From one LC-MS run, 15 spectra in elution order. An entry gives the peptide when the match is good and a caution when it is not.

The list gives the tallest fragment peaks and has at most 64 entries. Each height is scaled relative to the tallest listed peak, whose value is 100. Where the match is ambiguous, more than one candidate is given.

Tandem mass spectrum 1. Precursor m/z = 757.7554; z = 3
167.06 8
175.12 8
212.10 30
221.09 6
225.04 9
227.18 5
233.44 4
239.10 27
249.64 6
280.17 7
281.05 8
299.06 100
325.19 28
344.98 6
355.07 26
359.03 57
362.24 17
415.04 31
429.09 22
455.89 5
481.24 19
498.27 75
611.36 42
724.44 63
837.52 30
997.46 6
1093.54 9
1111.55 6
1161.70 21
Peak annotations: 175.12 -> y1, 212.10 -> internal PN, 227.18 -> internal LL, 249.64 -> y4^2, 325.19 -> internal LPN, 481.24 -> y4-NH3, 498.27 -> y4, 611.36 -> y5, 724.44 -> y6, 837.52 -> y7, 997.46 -> b9, 1161.70 -> y10
Top hit: ISFTFSNEALPNLLILPPER [probable]
Molecular formula: C106H167N25O30
Stretches of unproven order: I1-A9, P11-L13, P17-E19

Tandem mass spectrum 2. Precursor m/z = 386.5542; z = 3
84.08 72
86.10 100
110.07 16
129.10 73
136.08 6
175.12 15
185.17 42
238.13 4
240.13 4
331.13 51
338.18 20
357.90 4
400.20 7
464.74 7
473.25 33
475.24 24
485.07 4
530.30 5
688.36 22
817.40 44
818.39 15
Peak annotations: 84.08 -> Imm-K-NH3, 86.10 -> Imm-L/I, 110.07 -> Imm-H, 136.08 -> Imm-Y, 175.12 -> y1, 185.17 -> a2, 238.13 -> y3^2, 338.18 -> y2, 400.20 -> y6-H2O^2, 464.74 -> y7-NH3^2, 473.25 -> y7^2, 475.24 -> y3, 688.36 -> y5, 817.40 -> y6
Top hit: VIKENVHYR [confident]
Molecular formula: C52H84N16O14
Stretches of unproven order: V1-I2, N5-V6

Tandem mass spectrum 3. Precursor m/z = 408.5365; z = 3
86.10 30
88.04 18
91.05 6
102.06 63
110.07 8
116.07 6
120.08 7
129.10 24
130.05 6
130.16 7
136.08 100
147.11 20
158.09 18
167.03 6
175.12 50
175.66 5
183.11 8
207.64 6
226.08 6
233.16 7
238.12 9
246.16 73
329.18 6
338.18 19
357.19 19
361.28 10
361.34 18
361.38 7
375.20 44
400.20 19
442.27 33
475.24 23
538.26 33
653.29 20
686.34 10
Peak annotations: 86.10 -> Imm-L/I, 88.04 -> Imm-D, 102.06 -> Imm-E, 136.08 -> Imm-Y, 158.09 -> y1-NH3, 175.12 -> y1, 183.11 -> b2-NH3, 246.16 -> y2, 329.18 -> b3, 357.19 -> y3-H2O, 375.20 -> y3, 442.27 -> b4, 538.26 -> y4, 653.29 -> y5, 686.34 -> b6
Top hit: KAEIEDYEAR [confident]
Molecular formula: C52H82N14O20
Stretches of unproven order: K1-E3

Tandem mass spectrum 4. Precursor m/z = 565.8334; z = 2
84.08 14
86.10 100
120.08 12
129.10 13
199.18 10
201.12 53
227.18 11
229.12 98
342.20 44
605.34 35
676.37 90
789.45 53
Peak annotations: 84.08 -> Imm-K-NH3, 86.10 -> Imm-L/I, 199.18 -> internal LL-CO, 201.12 -> a2, 227.18 -> internal LL, 229.12 -> b2, 342.20 -> b3, 605.34 -> y5, 676.37 -> y6, 789.45 -> y7
Top hit: DLLIASQSKR [probable]
Molecular formula: C48H87N15O16
Stretches of unproven order: D1-L2, S6-R10

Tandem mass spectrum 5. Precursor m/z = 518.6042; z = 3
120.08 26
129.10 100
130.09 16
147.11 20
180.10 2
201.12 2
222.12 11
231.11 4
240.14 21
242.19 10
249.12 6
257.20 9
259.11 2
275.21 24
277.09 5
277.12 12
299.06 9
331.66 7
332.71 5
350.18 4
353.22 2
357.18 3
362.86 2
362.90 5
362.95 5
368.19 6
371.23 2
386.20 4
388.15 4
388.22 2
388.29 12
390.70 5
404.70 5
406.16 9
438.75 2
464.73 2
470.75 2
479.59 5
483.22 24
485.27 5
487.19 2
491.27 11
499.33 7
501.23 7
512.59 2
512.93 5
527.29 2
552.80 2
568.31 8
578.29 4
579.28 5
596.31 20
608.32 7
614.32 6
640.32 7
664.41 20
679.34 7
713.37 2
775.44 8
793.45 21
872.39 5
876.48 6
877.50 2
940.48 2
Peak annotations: 120.08 -> Imm-F, 129.10 -> y1-H2O, 130.09 -> y1-NH3, 147.11 -> y1, 240.14 -> b2-H2O, 242.19 -> internal IK, 249.12 -> internal EF-CO, 257.20 -> y2-H2O, 259.11 -> internal EF-H2O, 275.21 -> y2, 277.09 -> internal M[+15.9949]E, 277.12 -> internal EF, 332.71 -> y5^2, 353.22 -> internal EIK-H2O, 357.18 -> internal QDL, 368.19 -> b3-H2O, 371.23 -> internal EIK, 386.20 -> b3, 388.15 -> internal EFE-H2O, 388.22 -> y6-H2O^2, 388.29 -> y3, 406.16 -> internal EFE, 438.75 -> y7-CH4SO^2, 470.75 -> y7^2, 483.22 -> b4-H2O, 499.33 -> y4-H2O, 501.23 -> b4, 512.59 -> parent-H2O^3, 527.29 -> y8^2, 596.31 -> b5-H2O, 614.32 -> b5, 640.32 -> y10-NH3^2, 664.41 -> y5, 775.44 -> y6-H2O, 793.45 -> y6, 872.39 -> b7-H2O, 876.48 -> y7-CH4SO, 940.48 -> y7
Top hit: EKQDLM[+15.9949]EFEIKK [confident]
Molecular formula: C68H112N16O23S
Stretches of unproven order: E1-Q3, F8-E9

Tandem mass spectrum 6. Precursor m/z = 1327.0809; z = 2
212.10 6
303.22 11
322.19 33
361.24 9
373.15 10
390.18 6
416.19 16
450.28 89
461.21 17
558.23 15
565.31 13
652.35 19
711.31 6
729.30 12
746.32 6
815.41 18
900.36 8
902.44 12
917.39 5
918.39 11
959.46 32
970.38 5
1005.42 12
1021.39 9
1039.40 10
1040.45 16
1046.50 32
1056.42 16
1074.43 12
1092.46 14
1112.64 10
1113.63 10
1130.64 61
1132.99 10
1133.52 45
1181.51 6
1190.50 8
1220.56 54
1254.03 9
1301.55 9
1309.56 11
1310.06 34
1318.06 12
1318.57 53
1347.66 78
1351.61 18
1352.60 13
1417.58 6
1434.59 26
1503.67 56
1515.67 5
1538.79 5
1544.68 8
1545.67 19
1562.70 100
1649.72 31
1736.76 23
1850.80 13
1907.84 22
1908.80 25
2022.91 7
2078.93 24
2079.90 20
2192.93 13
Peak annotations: 212.10 -> internal PN, 303.22 -> y2, 373.15 -> b4-NH3, 390.18 -> b4, 450.28 -> y3, 461.21 -> b5, 558.23 -> b6-NH3, 565.31 -> y4, 652.35 -> y5, 729.30 -> b8-NH3, 746.32 -> b8, 815.41 -> y6, 900.36 -> b10-NH3, 902.44 -> y7, 917.39 -> b10, 959.46 -> y8, 1046.50 -> y9, 1074.43 -> b12-NH3, 1133.52 -> y10, 1220.56 -> y11, 1254.03 -> b25^2, 1318.06 -> parent-H2O^2, 1318.57 -> parent-NH3^2, 1351.61 -> y12, 1544.68 -> y14-H2O, 1545.67 -> y14-NH3, 1562.70 -> y14, 1649.72 -> y15, 1736.76 -> y16, 1850.80 -> y17, 1907.84 -> y18, 2192.93 -> y21
Top hit: FGANANGNGNSSPNMSSSGSYSDFRK [confident]
Molecular formula: C108H161N35O42S
Stretches of unproven order: F1-N4, N6-N8, P13-N14

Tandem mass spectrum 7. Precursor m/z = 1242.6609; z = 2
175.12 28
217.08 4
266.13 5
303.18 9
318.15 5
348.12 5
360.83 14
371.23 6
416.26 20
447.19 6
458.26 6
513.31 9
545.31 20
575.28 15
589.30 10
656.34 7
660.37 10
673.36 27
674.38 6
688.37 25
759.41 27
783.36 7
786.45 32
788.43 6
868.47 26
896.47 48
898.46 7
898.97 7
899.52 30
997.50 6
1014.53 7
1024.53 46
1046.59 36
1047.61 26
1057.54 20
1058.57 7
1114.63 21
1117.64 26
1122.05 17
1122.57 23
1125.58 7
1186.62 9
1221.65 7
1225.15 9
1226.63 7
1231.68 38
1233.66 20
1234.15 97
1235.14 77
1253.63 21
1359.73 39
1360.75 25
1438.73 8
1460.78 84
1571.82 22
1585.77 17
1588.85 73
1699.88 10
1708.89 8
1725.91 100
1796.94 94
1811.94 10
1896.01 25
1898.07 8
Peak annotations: 175.12 -> y1, 217.08 -> internal ES, 266.13 -> internal HQ, 303.18 -> y2, 318.15 -> internal SMV, 348.12 -> internal ESM, 371.23 -> b3, 416.26 -> y3, 447.19 -> internal ESMV, 458.26 -> b4, 545.31 -> y4, 589.30 -> b5, 656.34 -> y5-NH3, 660.37 -> a6, 673.36 -> y5, 688.37 -> b6, 759.41 -> b7, 786.45 -> y6, 868.47 -> a8, 896.47 -> b8, 898.97 -> y15^2, 899.52 -> y7, 1024.53 -> b9, 1046.59 -> y8, 1057.54 -> y18^2, 1117.64 -> y9, 1122.05 -> y19^2, 1125.58 -> b10, 1231.68 -> y10, 1233.66 -> parent-H2O^2, 1234.15 -> parent-NH3^2, 1253.63 -> b11, 1359.73 -> y11, 1438.73 -> b13, 1460.78 -> y12, 1571.82 -> y13-NH3, 1585.77 -> b14, 1588.85 -> y13, 1708.89 -> y14-NH3, 1725.91 -> y14, 1796.94 -> y15, 1811.94 -> b16, 1896.01 -> y16
Top hit: IKESMVAHQTQNAFLLQEIQR [confident]
Molecular formula: C108H178N32O33S
Stretches of unproven order: I1-K2

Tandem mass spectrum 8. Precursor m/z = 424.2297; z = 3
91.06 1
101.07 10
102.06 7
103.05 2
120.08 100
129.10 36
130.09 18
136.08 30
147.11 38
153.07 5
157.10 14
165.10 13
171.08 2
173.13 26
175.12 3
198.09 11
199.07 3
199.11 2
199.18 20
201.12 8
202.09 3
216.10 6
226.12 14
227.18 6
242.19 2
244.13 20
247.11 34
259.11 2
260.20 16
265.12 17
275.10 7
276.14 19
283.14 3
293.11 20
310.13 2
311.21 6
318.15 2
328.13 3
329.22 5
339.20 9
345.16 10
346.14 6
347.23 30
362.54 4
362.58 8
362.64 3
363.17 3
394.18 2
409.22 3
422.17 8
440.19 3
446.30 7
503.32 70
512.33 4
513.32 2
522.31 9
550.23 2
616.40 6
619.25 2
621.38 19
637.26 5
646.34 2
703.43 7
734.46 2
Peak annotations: 101.07 -> Imm-Q, 102.06 -> a1, 120.08 -> Imm-F, 129.10 -> y1-H2O, 130.09 -> y1-NH3, 136.08 -> Imm-Y, 147.11 -> y1, 157.10 -> internal GV, 173.13 -> internal SL-CO, 198.09 -> internal QS-H2O, 201.12 -> internal SL, 216.10 -> internal QS, 226.12 -> internal GVS-H2O, 242.19 -> y2-H2O, 244.13 -> internal GVS, 260.20 -> y2, 265.12 -> a2, 275.10 -> b2-H2O, 276.14 -> internal FQ, 293.11 -> b2, 329.22 -> y3-H2O, 345.16 -> internal FQS-H2O, 347.23 -> y3, 363.17 -> internal FQS, 422.17 -> b3-H2O, 446.30 -> y4, 503.32 -> y5, 550.23 -> b4-H2O, 616.40 -> y6, 637.26 -> b5-H2O, 703.43 -> y7
Top hit: EYFQSLGVSIK [confident]
Molecular formula: C59H91N13O18
Stretches of unproven order: E1-Y2, F3-Q4

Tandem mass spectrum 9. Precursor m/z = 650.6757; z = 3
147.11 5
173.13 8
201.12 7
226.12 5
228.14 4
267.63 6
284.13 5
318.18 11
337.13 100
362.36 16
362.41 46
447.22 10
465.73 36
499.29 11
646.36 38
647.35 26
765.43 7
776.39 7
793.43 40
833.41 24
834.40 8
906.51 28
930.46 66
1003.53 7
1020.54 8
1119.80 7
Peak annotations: 147.11 -> y1, 173.13 -> internal SL-CO, 201.12 -> internal SL, 228.14 -> internal LN, 284.13 -> internal PGE, 318.18 -> y3, 447.22 -> y4, 465.73 -> y9^2, 499.29 -> b5, 646.36 -> b6, 765.43 -> a7, 776.39 -> y7, 793.43 -> b7, 833.41 -> y8, 906.51 -> b8, 930.46 -> y9, 1003.53 -> b9-NH3, 1020.54 -> b9
Top hit: KGELAFFLNPGESLEGNK [confident]
Molecular formula: C88H136N22O28
Stretches of unproven order: K1-A5, E12-L14, G16-N17

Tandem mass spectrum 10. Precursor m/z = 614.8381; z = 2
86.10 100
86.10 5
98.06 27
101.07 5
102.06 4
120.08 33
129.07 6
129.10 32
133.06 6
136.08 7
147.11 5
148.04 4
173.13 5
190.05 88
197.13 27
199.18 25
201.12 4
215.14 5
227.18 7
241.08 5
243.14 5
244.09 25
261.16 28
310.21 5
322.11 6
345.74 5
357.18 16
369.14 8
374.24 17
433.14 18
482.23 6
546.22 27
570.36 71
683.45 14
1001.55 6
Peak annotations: 86.10 -> Imm-L/I, 101.07 -> Imm-Q, 129.10 -> y1-H2O, 147.11 -> y1, 190.05 -> b1, 197.13 -> internal PV, 199.18 -> internal LI-CO, 227.18 -> internal LI, 241.08 -> b2-CH4SO, 244.09 -> internal DQ, 261.16 -> y2, 310.21 -> internal IPV, 357.18 -> internal DQL, 369.14 -> b3-CH4SO, 374.24 -> y3, 433.14 -> b3, 482.23 -> b4-CH4SO, 546.22 -> b4, 570.36 -> y5, 683.45 -> y6
Top hit: [+42.0106]-M[+15.9949]DQLIPVINK [confident]
Molecular formula: C54H93N13O17S
Stretches of unproven order: D2-Q3, P6-V7

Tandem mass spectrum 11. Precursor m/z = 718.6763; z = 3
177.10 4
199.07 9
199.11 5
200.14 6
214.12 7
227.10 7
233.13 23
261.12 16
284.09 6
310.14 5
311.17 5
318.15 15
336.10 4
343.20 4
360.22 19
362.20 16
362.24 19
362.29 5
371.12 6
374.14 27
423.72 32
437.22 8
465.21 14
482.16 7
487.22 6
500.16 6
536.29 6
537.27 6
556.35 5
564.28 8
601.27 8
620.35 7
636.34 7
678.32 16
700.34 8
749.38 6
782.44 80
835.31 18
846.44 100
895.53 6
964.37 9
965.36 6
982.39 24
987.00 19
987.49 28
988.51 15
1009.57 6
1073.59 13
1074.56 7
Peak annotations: 284.09 -> b3-H2O, 318.15 -> internal PYG, 343.20 -> y3-NH3, 360.22 -> y3, 371.12 -> b4-H2O, 374.14 -> internal PEM[+15.9949], 423.72 -> y7^2, 465.21 -> internal PYGF, 487.22 -> internal LPEM[+15.9949], 500.16 -> b5-H2O, 556.35 -> y5-CH4SO, 564.28 -> internal PYGFV, 601.27 -> internal PEM[+15.9949]IN, 620.35 -> y5, 678.32 -> internal PYGFVN, 700.34 -> internal PEM[+15.9949]INV, 749.38 -> y6, 782.44 -> y7-CH4SO, 835.31 -> b8, 846.44 -> y7, 895.53 -> y8-CH4SO, 964.37 -> b9-H2O, 982.39 -> b9, 1009.57 -> y9-CH4SO
Top hit: EGDSEPYGFVNLPEM[+15.9949]INVK [probable]
Molecular formula: C95H144N22O33S
Stretches of unproven order: E1-G8, V10-L12, M15-I16, N17-K19

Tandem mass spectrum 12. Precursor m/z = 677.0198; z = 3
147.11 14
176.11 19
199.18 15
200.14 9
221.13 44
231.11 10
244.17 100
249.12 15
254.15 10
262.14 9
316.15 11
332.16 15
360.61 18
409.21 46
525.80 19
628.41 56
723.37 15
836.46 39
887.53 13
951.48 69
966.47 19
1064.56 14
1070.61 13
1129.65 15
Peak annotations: 147.11 -> y1, 221.13 -> a2, 231.11 -> b2-H2O, 244.17 -> y2, 249.12 -> b2, 316.15 -> internal SID, 332.16 -> b3-H2O, 628.41 -> y6, 1070.61 -> y11
Top hit: FTTFSIDM[+15.9949]TGGNIGITIPK [probable]
Molecular formula: C91H145N21O29S
Stretches of unproven order: F1-T2, T3-M8, T9-I13, G14-I17

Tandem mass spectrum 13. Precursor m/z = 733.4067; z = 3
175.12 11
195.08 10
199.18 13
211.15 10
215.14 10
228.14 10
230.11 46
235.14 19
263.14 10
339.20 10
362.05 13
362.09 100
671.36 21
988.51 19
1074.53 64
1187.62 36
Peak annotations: 175.12 -> y1, 228.14 -> internal IN, 230.11 -> b2, 235.14 -> internal YV-CO, 263.14 -> internal YV, 1074.53 -> y9, 1187.62 -> y10
Top hit: TQLQSLINILSSTQPHYVR [probable]
Molecular formula: C97H160N28O30
Stretches of unproven order: T1-Q2, L3-I9, S11-V18

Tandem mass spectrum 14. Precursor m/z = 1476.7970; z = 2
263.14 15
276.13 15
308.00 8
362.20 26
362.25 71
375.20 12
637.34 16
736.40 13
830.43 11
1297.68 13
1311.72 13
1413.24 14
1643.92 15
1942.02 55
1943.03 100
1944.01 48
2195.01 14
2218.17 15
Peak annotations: 263.14 -> b2, 362.20 -> b3, 375.20 -> internal VFQ, 637.34 -> b5, 736.40 -> b6
Top hit: VYVFQVFKPSDLTYWTEGLKEFKK [possible]

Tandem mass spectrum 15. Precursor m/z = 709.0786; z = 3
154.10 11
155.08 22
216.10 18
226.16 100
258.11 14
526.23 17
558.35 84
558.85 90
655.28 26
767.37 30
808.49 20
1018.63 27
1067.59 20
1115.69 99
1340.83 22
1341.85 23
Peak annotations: 216.10 -> internal SQ, 226.16 -> internal PK, 258.11 -> internal QE, 526.23 -> b5-NH3, 558.35 -> y10^2, 558.85 -> y10^2 iso1, 767.37 -> b7-H2O, 808.49 -> y7, 1018.63 -> y9, 1115.69 -> y10, 1340.83 -> y12, 1341.85 -> y12 iso1
Top hit: QASQQELPKPPILSGYLKK [possible]

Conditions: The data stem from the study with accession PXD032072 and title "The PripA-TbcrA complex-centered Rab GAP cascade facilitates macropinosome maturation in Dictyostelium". Species: Dictyostelium discoideum. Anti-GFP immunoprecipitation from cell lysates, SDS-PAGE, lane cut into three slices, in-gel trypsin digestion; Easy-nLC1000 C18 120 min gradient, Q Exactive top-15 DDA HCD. Enzymatic digestion was performed using trypsin. Mass spectrometer Q Exactive, fragmentation HCD.